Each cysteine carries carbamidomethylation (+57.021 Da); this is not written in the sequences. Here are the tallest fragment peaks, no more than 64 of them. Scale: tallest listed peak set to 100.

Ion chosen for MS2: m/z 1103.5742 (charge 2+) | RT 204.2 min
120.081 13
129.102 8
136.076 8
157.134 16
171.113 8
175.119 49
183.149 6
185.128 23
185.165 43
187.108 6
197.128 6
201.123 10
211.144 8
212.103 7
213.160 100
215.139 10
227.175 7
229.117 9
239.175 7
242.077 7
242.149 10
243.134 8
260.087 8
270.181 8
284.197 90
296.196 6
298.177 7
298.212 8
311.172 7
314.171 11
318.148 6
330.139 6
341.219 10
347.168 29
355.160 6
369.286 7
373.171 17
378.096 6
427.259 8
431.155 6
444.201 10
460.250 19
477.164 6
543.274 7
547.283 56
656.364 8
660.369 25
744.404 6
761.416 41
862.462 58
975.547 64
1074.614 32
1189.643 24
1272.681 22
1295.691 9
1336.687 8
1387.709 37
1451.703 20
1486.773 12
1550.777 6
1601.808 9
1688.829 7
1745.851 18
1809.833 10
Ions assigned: y(1) +R 175.119, y(3) +GD 347.168, y(4) +L 460.250, y(5) +S 547.283, y(6) +L 660.369, y(7) +T 761.416, y(8) +T 862.462, y(9) +L 975.547, y(10) +V 1074.614, y(11) +D 1189.643, y(12) +M(ox) 1336.687, y(13) +D 1451.703, y(14) +V 1550.777, b(2) +VL 213.160, b(3) +A 284.197, b(7) 656.364, y(3)-NH3 330.139, y(12)-CH4SO 1272.681, y(13)-CH4SO 1387.709, y(14)-CH4SO 1486.773, y(15)-CH4SO 1601.808, y(16)-CH4SO 1688.829, y(17)-CH4SO 1745.851, a(2) 185.165, internal LA-CO 157.134, internal LG 171.113, internal LA 185.128, internal LT-H2O 197.128, internal LS 201.123, internal LT 215.139, internal GSD-H2O 242.077, internal ALG 242.149, internal GSD 260.087, internal LAL 298.212, internal LGSD 373.171, internal DM(ox)D 378.096, internal DVDM(ox) 477.164
Best candidate: VLALGSDVDM(ox)DVLTTLSLGDR
Match confidence: confident, 99%
Modified residues: oxidation on M10 | Elemental formula: C93H160N24O35S | Error: +6.3 ppm | Bond coverage: 15 of 20 | Source protein: Collagen alpha-2(VI) chain (COL6A2, P12110) | Measured neutral mass: 2205.134 Da | Stretches of unproven order: V1-L2, L4-D7, G19-D20

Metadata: The sample under study is from Homo sapiens. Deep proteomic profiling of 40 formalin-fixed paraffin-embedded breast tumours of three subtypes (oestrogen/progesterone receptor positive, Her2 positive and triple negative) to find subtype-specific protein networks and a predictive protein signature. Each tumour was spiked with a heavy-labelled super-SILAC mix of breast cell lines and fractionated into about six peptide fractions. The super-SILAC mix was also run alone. Experimental condition: material: breast tumour tissue (FFPE) spiked with super-SILAC mix. For these spectra the fragmentation method was HCD.